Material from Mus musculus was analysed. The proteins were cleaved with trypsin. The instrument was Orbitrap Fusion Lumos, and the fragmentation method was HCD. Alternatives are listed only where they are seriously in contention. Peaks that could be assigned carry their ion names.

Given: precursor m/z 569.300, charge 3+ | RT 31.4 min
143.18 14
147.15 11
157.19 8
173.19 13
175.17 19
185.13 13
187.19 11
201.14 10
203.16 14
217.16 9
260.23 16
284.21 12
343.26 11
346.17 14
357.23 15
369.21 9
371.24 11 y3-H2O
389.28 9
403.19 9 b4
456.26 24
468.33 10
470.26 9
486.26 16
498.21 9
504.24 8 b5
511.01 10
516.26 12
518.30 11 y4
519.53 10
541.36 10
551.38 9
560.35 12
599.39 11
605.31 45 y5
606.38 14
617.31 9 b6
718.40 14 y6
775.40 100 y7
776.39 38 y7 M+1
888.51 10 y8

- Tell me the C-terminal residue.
  Lysine [K].

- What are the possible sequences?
  1. TTEATLNSLGISEELK (secure)

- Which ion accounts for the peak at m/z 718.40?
  m/z 718.40 is y6: the last 6 residues (ISEELK), charge 1+.